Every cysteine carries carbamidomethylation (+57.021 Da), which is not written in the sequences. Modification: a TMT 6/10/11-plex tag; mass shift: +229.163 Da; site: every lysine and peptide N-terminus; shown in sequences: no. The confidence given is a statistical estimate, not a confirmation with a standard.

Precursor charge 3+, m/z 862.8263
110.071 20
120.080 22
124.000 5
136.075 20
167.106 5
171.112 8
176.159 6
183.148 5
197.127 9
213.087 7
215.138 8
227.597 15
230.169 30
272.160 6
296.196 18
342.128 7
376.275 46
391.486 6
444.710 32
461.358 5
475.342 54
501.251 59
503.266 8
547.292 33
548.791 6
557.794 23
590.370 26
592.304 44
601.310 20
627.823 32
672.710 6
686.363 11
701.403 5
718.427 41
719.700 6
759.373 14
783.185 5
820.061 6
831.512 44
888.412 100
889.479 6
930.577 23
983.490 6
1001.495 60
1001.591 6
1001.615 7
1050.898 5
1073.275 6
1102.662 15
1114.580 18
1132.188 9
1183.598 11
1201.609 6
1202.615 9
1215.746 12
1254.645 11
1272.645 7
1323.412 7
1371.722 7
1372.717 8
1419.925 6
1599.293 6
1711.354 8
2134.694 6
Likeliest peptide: DTTPDELLSAVLTAVLQDVK
Certainty: very high
Lower-ranked matches: -
PTMs: only the fixed ones; Chemical formula: C109[13C]8H198N24[15N]2O38; Theoretical neutral mass: 2585.4569 Da; Precursor error: +0.0 ppm; Intensity explained: 59%; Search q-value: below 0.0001; Species: Mus musculus; Neutral mass: 2585.457 Da
Labelled peaks:
110.071 20 n/a
120.080 22 n/a
124.000 5 n/a
136.075 20 n/a
167.106 5 n/a
171.112 8 int AV
176.159 6 n/a
183.148 5 n/a
197.127 9 int LT-H2O
213.087 7 int PD
215.138 8 int LT
227.597 15 n/a
230.169 30 intact tag
272.160 6 int LSA
296.196 18 n/a
342.128 7 int PDE
376.275 46 y1+
391.486 6 n/a
444.710 32 n/a
461.358 5 n/a
475.342 54 y2+
501.251 59 n/a
503.266 8 n/a
547.292 33 b3+
548.791 6 n/a
557.794 23 n/a
590.370 26 y3+
592.304 44 n/a
601.310 20 n/a
627.823 32 n/a
672.710 6 n/a
686.363 11 n/a
701.403 5 y4-NH3+
718.427 41 y4+
719.700 6 n/a
759.373 14 b5+
783.185 5 n/a
820.061 6 n/a
831.512 44 y5+
888.412 100 b6+
889.479 6 n/a
930.577 23 y6+
983.490 6 b7-H2O+
1001.495 60 b7+
1001.591 6 n/a
1001.615 7 y7+
1050.898 5 n/a
1073.275 6 n/a
1102.662 15 y8+
1114.580 18 b8+
1132.188 9 n/a
1183.598 11 b9-H2O+
1201.609 6 b9+
1202.615 9 b9+ isotope
1215.746 12 y9+
1254.645 11 b10-H2O+
1272.645 7 b10+
1323.412 7 n/a
1371.722 7 b11+
1372.717 8 b11+ isotope
1419.925 6 n/a
1599.293 6 n/a
1711.354 8 n/a
2134.694 6 n/a

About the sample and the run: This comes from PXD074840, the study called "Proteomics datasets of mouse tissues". Species: Mus musculus. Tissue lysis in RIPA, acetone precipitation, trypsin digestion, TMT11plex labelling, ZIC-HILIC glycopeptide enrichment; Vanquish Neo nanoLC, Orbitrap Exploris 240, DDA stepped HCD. The digestion used trypsin. The fragmentation method was HCD, and the measurements were made on Orbitrap Exploris 240.